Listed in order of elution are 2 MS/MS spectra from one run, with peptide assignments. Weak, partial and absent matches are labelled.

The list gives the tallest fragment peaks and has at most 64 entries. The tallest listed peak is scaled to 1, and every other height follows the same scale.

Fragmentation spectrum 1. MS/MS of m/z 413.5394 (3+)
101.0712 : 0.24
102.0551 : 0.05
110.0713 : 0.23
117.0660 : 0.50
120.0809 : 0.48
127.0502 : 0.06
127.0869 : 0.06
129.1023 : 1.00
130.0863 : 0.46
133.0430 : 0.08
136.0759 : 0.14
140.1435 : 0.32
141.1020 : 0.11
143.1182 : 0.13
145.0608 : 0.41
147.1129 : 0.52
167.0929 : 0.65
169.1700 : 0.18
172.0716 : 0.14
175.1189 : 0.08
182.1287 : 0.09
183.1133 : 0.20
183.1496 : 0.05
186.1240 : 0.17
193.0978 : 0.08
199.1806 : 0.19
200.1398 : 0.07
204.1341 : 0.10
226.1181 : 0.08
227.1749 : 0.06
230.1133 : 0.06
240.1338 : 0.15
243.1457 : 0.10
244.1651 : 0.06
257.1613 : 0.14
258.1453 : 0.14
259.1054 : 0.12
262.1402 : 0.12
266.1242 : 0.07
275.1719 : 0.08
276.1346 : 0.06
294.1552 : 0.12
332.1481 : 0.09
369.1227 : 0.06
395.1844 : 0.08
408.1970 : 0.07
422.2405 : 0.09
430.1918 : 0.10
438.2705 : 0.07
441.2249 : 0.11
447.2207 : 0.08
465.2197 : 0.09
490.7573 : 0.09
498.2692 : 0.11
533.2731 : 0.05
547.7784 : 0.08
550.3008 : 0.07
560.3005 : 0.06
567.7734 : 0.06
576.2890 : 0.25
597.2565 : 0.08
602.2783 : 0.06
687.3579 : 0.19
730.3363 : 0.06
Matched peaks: 129.1023 y1-H2O; 147.1129 y1; 117.0660 a2; 120.0809 Imm-F; 130.0863 y1-NH3; 145.0608 b2; 576.2890 y9^2; 101.0712 Imm-Q; 110.0713 Imm-H; 687.3579 y5; 258.1453 y2-NH3; 257.1613 y2-H2O; 259.1054 b3; 441.2249 y6^2; 490.7573 y7^2; 422.2405 y3; 465.2197 internal-GNVH[Carbamidomethyl]; 275.1719 y2; 547.7784 y8^2; 550.3008 y4; 408.1970 internal-NVH[Carbamidomethyl]; 127.0502 b2-H2O; 567.7734 y9-NH3^2; 533.2731 y4-NH3
Best candidate: SGNVH[Carbamidomethyl]HQFQK [favoured, 75%] or something unlisted [outside chance, 25%]

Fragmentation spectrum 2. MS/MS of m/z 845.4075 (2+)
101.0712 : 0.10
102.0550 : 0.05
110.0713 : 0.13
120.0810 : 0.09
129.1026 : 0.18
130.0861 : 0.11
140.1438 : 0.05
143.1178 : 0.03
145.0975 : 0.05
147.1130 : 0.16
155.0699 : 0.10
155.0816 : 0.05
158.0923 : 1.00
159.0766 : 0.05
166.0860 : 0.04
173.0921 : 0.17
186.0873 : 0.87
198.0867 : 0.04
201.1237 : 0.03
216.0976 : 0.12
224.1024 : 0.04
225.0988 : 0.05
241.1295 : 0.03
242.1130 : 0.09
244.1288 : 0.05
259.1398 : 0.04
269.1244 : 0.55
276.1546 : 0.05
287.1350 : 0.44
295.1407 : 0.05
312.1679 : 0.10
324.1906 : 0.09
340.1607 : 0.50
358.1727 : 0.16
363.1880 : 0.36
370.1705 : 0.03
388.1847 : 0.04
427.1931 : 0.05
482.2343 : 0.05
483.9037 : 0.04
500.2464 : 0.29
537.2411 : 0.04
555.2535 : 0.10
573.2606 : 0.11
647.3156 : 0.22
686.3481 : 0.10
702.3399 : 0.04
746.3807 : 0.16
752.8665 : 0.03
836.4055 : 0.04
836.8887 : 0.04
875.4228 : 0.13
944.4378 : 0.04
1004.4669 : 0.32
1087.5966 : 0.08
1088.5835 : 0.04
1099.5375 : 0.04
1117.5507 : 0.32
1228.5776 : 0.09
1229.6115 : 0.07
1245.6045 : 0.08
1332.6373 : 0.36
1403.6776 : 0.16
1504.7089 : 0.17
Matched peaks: 158.0923 a2; 186.0873 b2; 269.1244 b3-H2O; 340.1607 b4-H2O; 287.1350 b3; 363.1880 y3; 1332.6373 y11; 1117.5507 y9; 1004.4669 y8; 500.2464 y4; 647.3156 y5; 129.1026 y1-H2O; 173.0921 internal-AT; 1504.7089 y13; 1403.6776 y12; 746.3807 y6; 147.1130 y1; 358.1727 b4; 110.0713 Imm-H; 875.4228 y7; 216.0976 internal-SQ; 130.0861 y1-NH3; 573.2606 b6; 101.0712 Imm-Q; 686.3481 b7; 555.2535 b6-H2O; 120.0810 Imm-F; 1228.5776 y10-NH3; 1245.6045 y10; 244.1288 internal-ATA; 159.0766 internal-AS; 427.1931 b5-H2O; 225.0988 internal-HS; 145.0975 internal-AT-CO; 276.1546 y2; 102.0550 Imm-E; 155.0816 internal-AT-H2O; 482.2343 y4-H2O; 944.4378 b9; 836.4055 prec-H2O^2; 1099.5375 y9-H2O; 388.1847 internal-TASQ; 259.1398 a3; 198.0867 internal-SQ-H2O; 836.8887 prec-NH3^2; 702.3399 y12^2; 752.8665 y13^2
Best candidate: [Carbamidomethyl]-GATASQLEEVFHSEK [favoured, 75%] or something unlisted [outside chance, 25%]

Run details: Derived from Homo sapiens. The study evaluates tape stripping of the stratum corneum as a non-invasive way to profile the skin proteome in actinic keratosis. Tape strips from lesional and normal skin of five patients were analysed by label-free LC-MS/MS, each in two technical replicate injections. Recorded for this sample: material: skin stratum corneum (tape strip); clinical group: actinic keratosis lesion. Digestion protease: trypsin. MS instrument: Q Exactive | fragmentation: HCD.